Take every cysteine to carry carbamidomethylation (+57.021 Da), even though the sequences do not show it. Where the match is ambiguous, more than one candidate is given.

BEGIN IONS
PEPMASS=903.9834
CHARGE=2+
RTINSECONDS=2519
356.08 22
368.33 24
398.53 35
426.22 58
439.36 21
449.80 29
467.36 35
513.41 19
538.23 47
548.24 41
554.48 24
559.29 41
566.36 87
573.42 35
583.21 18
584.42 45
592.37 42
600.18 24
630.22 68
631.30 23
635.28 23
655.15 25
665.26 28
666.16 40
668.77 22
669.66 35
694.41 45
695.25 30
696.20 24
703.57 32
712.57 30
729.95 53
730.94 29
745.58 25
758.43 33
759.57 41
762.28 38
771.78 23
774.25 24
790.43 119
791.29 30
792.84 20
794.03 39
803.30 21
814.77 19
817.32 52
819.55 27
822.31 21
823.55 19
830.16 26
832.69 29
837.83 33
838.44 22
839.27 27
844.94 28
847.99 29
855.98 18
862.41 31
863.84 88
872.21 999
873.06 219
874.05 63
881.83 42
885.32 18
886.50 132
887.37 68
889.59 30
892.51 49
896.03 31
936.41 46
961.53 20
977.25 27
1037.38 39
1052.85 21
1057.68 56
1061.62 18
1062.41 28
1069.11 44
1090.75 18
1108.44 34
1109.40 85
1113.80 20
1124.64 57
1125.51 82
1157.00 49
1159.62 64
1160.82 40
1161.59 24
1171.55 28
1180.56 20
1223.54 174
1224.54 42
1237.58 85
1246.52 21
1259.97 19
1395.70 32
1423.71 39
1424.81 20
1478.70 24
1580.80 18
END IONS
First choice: GGLGVSIVSTNKGVM[Oxidation]TDR, 99%
Modified residues: oxidation on M15; Calculated monoisotopic mass: 1805.9305 Da; Matched intensity: 15%; Cleavages seen: 8 of 17; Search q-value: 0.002; Neutral mass: 1805.952 Da
Ion assignments: 538.23 -> y4, 566.36 -> b7-H2O, 584.42 -> b7, 694.41 -> y6, 790.43 -> y15++, 822.31 -> y7, 936.41 -> y8, 1124.64 -> y10, 1223.54 -> y11, 1224.54 -> y11 M+1, 1423.71 -> y13, 1424.81 -> y13 M+1

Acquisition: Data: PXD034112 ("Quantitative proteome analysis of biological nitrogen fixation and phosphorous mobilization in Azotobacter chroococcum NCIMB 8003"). Sample conditions: organism: Azotobacter chroococcum; strain: NCIMB 8003; material: cells. Proteins were cut into peptides with trypsin. Acquisition: CID on Orbitrap Fusion. Low-resolution MS/MS; allow 0.5 m/z on fragment masses.